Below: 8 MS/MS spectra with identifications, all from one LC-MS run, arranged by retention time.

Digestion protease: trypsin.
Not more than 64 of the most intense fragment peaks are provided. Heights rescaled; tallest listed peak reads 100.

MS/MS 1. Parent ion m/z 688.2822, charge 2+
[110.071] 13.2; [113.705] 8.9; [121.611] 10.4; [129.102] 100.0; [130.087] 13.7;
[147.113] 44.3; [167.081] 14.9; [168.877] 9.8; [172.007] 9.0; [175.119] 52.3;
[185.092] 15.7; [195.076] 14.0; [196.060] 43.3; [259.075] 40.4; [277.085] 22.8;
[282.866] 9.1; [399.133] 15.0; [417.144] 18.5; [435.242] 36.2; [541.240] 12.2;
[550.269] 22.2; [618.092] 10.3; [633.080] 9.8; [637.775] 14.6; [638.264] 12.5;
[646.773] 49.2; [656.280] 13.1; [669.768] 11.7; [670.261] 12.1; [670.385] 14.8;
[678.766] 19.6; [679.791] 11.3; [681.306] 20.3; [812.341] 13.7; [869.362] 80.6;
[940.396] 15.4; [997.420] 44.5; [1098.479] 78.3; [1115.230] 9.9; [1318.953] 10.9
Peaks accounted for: 147.113: y1 +K; 435.242: y3 +C(+57.02)K; 550.269: y4 +D; 681.306: y5 +M; 812.341: y6 +M; 869.362: y7 +G; 940.396: y8 +A; 997.420: y9 +G; 1098.479: y10 +T; 277.085: b2 +EM(+15.99); 129.102: y1-H2O; 130.087: y1-NH3; 259.075: b2-H2O; 417.144: b4-H2O; 678.766: prec-H2O^2+
Likeliest peptide: EM(+15.99)TGAGMMDC(+57.02)KK via the M+1 peak (secure)

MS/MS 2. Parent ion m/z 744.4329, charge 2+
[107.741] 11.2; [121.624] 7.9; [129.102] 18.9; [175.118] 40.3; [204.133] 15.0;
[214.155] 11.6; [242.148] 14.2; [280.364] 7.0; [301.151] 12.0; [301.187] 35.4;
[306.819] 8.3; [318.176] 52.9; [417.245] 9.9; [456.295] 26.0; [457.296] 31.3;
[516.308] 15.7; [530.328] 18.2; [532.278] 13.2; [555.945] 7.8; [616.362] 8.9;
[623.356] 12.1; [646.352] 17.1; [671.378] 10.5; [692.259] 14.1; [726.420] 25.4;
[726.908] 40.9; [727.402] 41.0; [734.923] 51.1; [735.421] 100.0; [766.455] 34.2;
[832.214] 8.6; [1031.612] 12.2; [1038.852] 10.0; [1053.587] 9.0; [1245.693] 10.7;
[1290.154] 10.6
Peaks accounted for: 204.133: y2 +GK; 318.176: y3 +N; 417.245: y4 +V; 530.328: y5 +L; 766.455: y7 +HV; 1031.612: y9 +HK; 516.308: y9^2+; 1245.693: y11 +VD; 623.356: y11^2+; 242.148: b2 +QI; 129.102: y1-H2O; 301.151: y3-NH3; 671.378: y12-NH3^2+; 1053.587: b9-NH3; 214.155: a2; 734.923: prec-H2O^2+; 735.421: prec-NH3^2+
Likeliest peptide: QIVDHKHVLVNGK via the M+1 peak (secure)

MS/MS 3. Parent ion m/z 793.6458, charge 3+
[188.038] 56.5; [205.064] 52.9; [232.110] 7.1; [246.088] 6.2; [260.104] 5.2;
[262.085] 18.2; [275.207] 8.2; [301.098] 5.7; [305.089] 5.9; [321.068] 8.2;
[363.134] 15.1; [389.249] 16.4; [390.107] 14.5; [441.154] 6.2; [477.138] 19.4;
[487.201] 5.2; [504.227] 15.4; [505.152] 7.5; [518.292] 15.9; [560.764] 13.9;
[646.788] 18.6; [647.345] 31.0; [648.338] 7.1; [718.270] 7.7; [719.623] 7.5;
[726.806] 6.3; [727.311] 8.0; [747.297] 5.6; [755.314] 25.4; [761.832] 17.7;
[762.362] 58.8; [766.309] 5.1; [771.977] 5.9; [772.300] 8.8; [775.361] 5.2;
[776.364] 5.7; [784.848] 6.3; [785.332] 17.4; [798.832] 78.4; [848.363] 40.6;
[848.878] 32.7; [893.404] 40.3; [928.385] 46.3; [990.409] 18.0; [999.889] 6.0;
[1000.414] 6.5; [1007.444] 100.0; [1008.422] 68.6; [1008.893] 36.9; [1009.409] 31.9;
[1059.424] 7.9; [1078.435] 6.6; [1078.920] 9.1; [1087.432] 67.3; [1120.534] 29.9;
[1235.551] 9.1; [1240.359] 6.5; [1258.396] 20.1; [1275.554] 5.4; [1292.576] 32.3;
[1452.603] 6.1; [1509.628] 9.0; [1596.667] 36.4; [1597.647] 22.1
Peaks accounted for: 275.207: y2 +KK; 389.249: y3 +N; 518.292: y4 +E; 762.362: y6 +DE; 893.404: y7 +M; 1007.444: y8 +N; 504.227: y8^2+; 1120.534: y9 +I; 560.764: y9^2+; 1235.551: y10 +D; 1292.576: y11 +G; 646.788: y11^2+; 1452.603: y12 +C(+57.02); 726.806: y12^2+; 1509.628: y13 +G; 755.314: y13^2+; 1596.667: y14 +S; 798.832: y14^2+; 848.363: y15^2+ +V; 928.385: y16^2+ +C(+57.02); 1087.432: y19^2+ +GTC(+57.02); 205.064: b2 +GM(+15.99); 262.085: b3 +G; 363.134: b4 +T; 1258.396: b12; 990.409: y8-NH3; 1275.554: y11-NH3; 999.889: y17-NH3^2+; 1078.435: y19-H2O^2+; 1078.920: y19-NH3^2+; 505.152: b5-H2O; 771.977: prec-CH4SO^3+; 232.110: int C(+57.02)V-CO; 246.088: int NM; 260.104: int C(+57.02)V; 305.089: int SGC(+57.02); 321.068: int C(+57.02)C(+57.02); 390.107: int GC(+57.02)GD; 727.311: y12^2+ isotope
Likeliest peptide: GM(+15.99)GTC(+57.02)C(+57.02)VSGC(+57.02)GDINMDEENKK via the M+1 peak (secure)

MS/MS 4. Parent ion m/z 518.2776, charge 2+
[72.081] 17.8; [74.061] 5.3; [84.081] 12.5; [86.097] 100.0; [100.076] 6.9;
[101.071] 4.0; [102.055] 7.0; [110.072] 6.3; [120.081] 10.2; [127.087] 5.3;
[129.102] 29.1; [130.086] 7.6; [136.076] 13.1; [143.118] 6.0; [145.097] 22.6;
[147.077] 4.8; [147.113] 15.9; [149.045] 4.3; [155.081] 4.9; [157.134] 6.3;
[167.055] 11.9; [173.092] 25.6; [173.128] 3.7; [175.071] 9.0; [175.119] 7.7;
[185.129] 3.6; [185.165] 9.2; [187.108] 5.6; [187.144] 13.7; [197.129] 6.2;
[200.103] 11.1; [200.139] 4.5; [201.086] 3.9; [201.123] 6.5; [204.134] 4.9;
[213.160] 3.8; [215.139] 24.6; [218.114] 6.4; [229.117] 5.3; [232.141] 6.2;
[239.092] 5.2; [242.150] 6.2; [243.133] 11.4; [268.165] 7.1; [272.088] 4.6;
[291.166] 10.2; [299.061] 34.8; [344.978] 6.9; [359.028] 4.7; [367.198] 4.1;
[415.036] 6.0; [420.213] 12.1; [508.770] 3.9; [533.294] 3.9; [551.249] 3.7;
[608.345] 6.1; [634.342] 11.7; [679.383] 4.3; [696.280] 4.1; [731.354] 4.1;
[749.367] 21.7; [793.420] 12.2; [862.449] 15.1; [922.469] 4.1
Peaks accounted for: 147.113: y1 +K; 204.134: y2 +G; 291.166: y3 +S; 420.213: y4 +E; 533.294: y5 +I; 634.342: y6 +T; 749.367: y7 +D; 862.449: y8 +L; 173.092: b2 +AT; 129.102: y1-H2O; 130.086: y1-NH3; 187.108: y2-NH3; 731.354: y7-H2O; 155.081: b2-H2O; 268.165: b3-H2O; 145.097: a2; 508.770: prec-H2O^2+; 187.144: int TL-CO; 197.129: int TL-H2O; 201.123: int LD-CO; 215.139: int TL; 229.117: int LD; 243.133: int IE; 74.061: imm. T; 84.081: imm. K-NH3; 86.097: imm. L/I; 102.055: imm. E
Likeliest peptide: ATLDTIESGK via the M+1 peak (probable)

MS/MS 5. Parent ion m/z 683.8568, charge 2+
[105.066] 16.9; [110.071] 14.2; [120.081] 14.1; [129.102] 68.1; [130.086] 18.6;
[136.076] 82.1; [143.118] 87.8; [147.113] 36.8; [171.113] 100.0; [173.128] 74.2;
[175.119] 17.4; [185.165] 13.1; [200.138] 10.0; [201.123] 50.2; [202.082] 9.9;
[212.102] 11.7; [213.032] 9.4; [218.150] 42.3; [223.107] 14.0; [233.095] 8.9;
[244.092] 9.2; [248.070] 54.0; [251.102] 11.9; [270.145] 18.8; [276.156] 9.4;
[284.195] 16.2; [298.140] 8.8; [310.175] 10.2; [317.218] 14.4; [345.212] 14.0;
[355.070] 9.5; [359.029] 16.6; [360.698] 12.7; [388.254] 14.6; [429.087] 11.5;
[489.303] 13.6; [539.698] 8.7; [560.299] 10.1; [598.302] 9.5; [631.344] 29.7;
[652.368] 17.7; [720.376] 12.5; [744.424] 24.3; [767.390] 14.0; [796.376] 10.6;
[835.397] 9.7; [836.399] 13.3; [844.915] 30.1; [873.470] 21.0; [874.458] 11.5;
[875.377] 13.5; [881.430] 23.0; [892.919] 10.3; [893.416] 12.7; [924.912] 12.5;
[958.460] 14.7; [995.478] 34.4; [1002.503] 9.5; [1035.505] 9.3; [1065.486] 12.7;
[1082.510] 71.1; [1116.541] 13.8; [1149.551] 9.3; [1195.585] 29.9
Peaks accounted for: 147.113: y1 +K; 218.150: y2 +A; 317.218: y3 +V; 388.254: y4 +A; 489.303: y5 +T; 652.368: y6 +Y; 767.390: y7 +D; 881.430: y8 +N; 995.478: y9 +N; 1082.510: y10 +S; 1195.585: y11 +L; 598.302: y11^2+; 171.113: b2 +AV; 284.195: b3 +L; 129.102: y1-H2O; 130.086: y1-NH3; 200.138: y2-H2O; 201.123: y2-NH3; 1065.486: y10-NH3; 143.118: a2; 202.082: int SN; 136.076: imm. Y
Likeliest peptide: AVLSNNDYTAVAK via the M+1 peak (secure)

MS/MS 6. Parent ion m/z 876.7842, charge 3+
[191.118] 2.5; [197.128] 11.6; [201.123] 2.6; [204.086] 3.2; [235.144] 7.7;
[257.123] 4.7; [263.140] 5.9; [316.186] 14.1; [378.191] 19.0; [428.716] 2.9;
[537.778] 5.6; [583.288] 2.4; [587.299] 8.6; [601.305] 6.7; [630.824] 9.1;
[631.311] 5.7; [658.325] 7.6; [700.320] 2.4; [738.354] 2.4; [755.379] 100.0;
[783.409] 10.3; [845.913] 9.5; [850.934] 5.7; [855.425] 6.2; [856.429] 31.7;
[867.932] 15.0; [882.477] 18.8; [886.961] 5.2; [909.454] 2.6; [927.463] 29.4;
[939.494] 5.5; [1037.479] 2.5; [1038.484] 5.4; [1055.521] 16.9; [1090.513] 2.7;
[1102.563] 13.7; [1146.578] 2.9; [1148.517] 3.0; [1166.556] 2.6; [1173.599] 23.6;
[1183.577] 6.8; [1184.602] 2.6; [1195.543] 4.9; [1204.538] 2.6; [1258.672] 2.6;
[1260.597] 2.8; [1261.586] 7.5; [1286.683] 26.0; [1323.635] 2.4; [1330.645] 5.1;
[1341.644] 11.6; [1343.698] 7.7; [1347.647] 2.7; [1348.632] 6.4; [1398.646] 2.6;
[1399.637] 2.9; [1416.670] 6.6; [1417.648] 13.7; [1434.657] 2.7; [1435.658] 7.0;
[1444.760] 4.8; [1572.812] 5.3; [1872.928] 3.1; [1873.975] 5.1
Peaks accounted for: 601.305: y6; 658.325: y7 +G; 755.379: y8 +P; 378.191: y8^2+; 856.429: y9 +T; 428.716: y9^2+; 927.463: y10 +A; 1055.521: y11 +Q; 1183.577: y12 +Q; 1341.644: y14 +GT; 783.409: b7; 882.477: b8 +V; 939.494: b9 +G; 1102.563: b10 +Y; 1173.599: b11 +A; 587.299: b11^2+; 1286.683: b12 +I; 1343.698: b13 +G; 1444.760: b14 +T; 1572.812: b15 +Q; 850.934: b16^2+ +Q; 1872.928: b18 +AT; 583.288: y6-H2O; 738.354: y8-NH3; 909.454: y10-H2O; 1038.484: y11-NH3; 1166.556: y12-NH3; 1323.635: y14-H2O; 1146.578: b23-NH3^2+; 257.123: int QQ
Likeliest peptide: VDGNRQIVGYAIGTQQATPGPANSGR via the M+1 peak (secure)

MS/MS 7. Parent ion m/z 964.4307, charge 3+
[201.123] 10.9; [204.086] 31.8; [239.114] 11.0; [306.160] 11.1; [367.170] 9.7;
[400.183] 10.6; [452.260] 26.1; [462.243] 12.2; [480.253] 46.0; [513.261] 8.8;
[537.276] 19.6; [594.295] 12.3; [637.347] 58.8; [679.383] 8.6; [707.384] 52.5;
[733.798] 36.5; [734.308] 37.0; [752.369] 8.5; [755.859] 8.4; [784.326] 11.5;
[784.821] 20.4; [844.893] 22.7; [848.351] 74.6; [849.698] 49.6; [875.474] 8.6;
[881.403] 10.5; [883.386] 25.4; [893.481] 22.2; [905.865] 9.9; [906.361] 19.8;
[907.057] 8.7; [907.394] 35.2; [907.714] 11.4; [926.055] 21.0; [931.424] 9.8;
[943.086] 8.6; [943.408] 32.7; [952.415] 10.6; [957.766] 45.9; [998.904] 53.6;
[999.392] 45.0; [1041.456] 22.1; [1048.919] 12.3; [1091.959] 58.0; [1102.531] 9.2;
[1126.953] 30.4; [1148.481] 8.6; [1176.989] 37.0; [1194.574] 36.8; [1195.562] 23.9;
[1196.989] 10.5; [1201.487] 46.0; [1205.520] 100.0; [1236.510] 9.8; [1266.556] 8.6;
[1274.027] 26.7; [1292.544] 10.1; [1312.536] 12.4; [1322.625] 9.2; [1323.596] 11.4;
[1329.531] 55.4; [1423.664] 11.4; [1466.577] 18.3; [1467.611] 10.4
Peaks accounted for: 306.160: y2 +MR; 637.347: y5 +FAL; 752.369: y6 +D; 881.403: y7 +E; 1041.456: y8 +C(+57.02); 1201.487: y9 +C(+57.02); 1329.531: y10 +Q; 1466.577: y11 +H; 733.798: y11^2+; 784.326: y12^2+ +T; 848.351: y14^2+ +GA; 905.865: y15^2+ +D; 998.904: y17^2+ +GE; 1091.959: y19^2+ +SV; 1148.481: y20^2+ +I; 1176.989: y21^2+ +G; 1205.520: y22^2+ +G; 1274.027: y23^2+ +H; 907.057: y25^3+ +AT; 480.253: b5; 537.276: b6 +G; 594.295: b7 +G; 707.384: b8 +I; 893.481: b10 +SV; 1194.574: b13 +GED; 1322.625: b15 +GA; 1423.664: b16 +T; 844.893: b18^2+ +HQ; 1126.953: b22^2+; 1292.544: b25^2+ +FAL; 1312.536: y10-NH3; 1196.989: y22-NH3^2+; 462.243: b5-H2O; 875.474: b10-H2O; 452.260: a5; 679.383: a8; 957.766: prec-H2O^3+; 201.123: int IS; 239.114: int TH; 367.170: int THQ; 784.821: y12^2+ isotope; 906.361: y15^2+ isotope; 907.394: y25^3+ isotope
Likeliest peptide: IGATHGGISVGEDGATHQC(+57.02)C(+57.02)EDFALMR via the M+2 peak (secure)

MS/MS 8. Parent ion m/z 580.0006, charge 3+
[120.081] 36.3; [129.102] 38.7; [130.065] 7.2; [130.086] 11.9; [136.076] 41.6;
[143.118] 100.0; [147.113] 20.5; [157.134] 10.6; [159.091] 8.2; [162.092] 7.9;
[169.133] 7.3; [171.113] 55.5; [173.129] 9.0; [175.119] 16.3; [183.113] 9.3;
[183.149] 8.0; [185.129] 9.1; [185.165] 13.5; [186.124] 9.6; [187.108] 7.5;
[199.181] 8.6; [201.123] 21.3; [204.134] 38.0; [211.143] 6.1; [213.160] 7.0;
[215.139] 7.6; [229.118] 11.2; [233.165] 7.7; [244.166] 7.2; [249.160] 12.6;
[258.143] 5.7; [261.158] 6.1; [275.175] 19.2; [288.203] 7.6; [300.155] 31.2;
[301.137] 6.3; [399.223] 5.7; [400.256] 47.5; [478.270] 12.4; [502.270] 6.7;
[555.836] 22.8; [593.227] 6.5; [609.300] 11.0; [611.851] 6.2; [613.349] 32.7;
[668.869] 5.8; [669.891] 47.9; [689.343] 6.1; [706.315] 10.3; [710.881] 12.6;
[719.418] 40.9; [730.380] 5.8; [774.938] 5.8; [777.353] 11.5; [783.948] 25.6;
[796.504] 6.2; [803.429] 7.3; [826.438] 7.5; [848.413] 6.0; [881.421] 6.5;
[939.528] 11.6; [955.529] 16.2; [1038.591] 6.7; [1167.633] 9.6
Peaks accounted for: 147.113: y1 +K; 204.134: y2 +G; 400.256: y4 +PV; 555.836: y11^2+; 613.349: y12^2+ +D; 669.891: y13^2+ +L; 719.418: y14^2+ +V; 783.948: y15^2+ +E; 171.113: b2 +GL; 300.155: b3 +E; 399.223: b4 +V; 129.102: y1-H2O; 130.086: y1-NH3; 186.124: y2-H2O; 187.108: y2-NH3; 774.938: y15-H2O^2+; 143.118: a2; 173.129: int IS-CO; 183.113: int IS-H2O; 183.149: int PI-CO; 185.165: int VL-CO; 201.123: int IS; 211.143: int PI; 213.160: int VL; 229.118: int EV
Likeliest peptide: GLEVLDTGRPISVPVGK via the M+1 peak (secure)